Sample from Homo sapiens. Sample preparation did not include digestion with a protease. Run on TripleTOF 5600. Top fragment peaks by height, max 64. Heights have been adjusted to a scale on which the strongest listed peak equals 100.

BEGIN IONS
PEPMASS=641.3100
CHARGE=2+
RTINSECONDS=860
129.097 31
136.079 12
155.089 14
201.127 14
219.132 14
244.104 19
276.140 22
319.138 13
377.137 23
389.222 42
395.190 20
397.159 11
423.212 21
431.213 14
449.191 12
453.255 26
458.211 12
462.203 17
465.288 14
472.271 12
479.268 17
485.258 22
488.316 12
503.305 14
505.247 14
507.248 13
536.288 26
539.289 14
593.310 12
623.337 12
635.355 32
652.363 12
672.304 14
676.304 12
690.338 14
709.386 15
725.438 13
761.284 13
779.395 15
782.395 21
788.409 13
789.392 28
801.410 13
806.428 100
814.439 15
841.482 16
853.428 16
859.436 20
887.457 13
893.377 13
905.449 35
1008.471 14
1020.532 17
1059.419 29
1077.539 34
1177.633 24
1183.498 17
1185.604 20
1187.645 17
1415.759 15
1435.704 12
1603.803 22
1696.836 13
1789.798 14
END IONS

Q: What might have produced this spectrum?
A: M[Oxidation]KIFVGNVDGAD (prob. 0.99)

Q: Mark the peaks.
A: b2+ at 276.140 | y4+ at 377.137 | b3+ at 389.222 | b8++ at 453.255 | b4+ at 536.288 | b5+ at 635.355 | b7-H2O+ at 788.409 | b7-NH3+ at 789.392 | b7+ at 806.428 | b9+ at 1020.532 | b10+ at 1077.539

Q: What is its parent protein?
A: RNA-binding protein 14 (RBM14, Q96PK6), residues 1 to 12.

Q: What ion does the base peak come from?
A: The peak at m/z 806.428 is the ion b7+, which here means the first 7 residues (MKIFVGN), charge 1+.